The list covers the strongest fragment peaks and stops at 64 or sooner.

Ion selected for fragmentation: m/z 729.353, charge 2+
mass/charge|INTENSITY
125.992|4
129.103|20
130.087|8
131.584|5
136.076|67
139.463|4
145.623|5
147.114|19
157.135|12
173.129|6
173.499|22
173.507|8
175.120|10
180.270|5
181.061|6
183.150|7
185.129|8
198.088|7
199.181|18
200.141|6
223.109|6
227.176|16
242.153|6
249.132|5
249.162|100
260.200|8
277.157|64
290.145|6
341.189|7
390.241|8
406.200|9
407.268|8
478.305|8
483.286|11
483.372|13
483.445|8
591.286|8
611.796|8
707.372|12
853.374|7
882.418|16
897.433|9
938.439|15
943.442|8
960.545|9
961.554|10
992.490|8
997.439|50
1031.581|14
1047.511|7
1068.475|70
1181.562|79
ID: YLLADC(+58.01)NEAFIK, 0.99
Calculated monoisotopic mass: 1456.6908 Da | Precursor neutral mass: 1456.691 Da | Residues the ladder does not order: Y1-L2, C6-E8
Annotation:
129.103 y1-H2O
130.087 y1-NH3
136.076 Imm-Y
147.114 y1
157.135 int(LA-CO)
185.129 int(LA)
199.181 int(LL-CO)
227.176 int(LL)
249.162 a2
260.200 y2
277.157 b2
390.241 b3
407.268 y3
478.305 y4
591.286 y10++
882.418 y7
997.439 y8
1068.475 y9
1181.562 y10

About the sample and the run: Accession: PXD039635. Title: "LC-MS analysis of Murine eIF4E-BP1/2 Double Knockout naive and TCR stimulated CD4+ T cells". The sample analysed here came from Mus musculus. Conditions of this sample: material: CD4+ T cells. Protein cleavage by trypsin. Instrument | Orbitrap Fusion.